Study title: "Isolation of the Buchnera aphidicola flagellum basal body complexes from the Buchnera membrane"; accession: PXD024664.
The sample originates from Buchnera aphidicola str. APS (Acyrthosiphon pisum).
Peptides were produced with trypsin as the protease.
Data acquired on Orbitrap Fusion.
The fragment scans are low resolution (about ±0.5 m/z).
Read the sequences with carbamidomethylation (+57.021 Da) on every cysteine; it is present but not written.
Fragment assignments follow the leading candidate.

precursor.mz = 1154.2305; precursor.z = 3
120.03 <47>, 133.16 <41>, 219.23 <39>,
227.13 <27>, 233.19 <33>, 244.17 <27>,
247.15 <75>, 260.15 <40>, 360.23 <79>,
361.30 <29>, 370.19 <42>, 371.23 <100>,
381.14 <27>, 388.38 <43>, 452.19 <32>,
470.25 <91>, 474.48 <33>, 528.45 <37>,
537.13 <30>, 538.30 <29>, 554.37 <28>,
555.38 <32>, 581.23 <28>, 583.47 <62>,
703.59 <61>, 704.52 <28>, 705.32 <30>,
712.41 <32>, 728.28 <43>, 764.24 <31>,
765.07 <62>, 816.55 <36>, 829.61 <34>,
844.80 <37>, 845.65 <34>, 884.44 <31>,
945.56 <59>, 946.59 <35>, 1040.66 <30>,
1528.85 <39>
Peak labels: y2 +LK at 260.15; y3 +Q at 388.38; y6 +SDI at 703.59; y7 +L at 816.55; y8 +E at 945.56; b2 +VF at 247.15; b3 +I at 360.23; y3-H2O at 370.19; y9-H2O at 1040.66; b5-H2O at 555.38; a2 at 219.23; imm(F) at 120.03; y6 M+1 at 704.52; y8 M+1 at 946.59
Best match: VFIVNPGTPNAECGVAFCPENEIELSDIQLK
P(correct): 0.90
Error: +0.2 ppm
Bond coverage: 7 of 30